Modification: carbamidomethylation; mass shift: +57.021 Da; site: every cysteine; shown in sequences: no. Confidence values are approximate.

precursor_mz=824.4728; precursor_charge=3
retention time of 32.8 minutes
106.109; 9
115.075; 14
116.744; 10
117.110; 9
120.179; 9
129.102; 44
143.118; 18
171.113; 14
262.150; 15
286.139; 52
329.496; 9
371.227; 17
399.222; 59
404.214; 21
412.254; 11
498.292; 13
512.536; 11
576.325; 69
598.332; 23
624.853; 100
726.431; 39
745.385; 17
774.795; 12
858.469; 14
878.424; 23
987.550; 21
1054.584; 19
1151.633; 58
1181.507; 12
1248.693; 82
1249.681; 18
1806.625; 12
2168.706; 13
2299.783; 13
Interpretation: AVDIVPKSVWKPPPVIPKEESR [90%]
Elemental formula: C115H187N29O31
Intensity explained: 73%
Protein match: Radial spoke head protein 6 homolog A (RSPH6A, Q9H0K4)
Residues: 399-420
Neutral mass: 2470.397 Da
Order taken from the database: A1-V2, P6-K11, P14-V15, P17-E20, S21-R22
Peak labels:
262.150,y2
745.385,y6
858.469,y7
1054.584,y9
1151.633,y10
576.325,y10^2+
1248.693,y11
624.853,y11^2+
987.550,y17^2+
171.113,b2
286.139,b3
399.222,b4
498.292,b5
143.118,a2
371.227,a4
412.254,internal VPKS
598.332,internal PKSVW
726.431,internal PKSVWK

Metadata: In terms of species, the sample is from Homo sapiens. Sample details: material: ejaculated spermatozoa. Peptides were produced with trypsin as the protease. These are HCD spectra.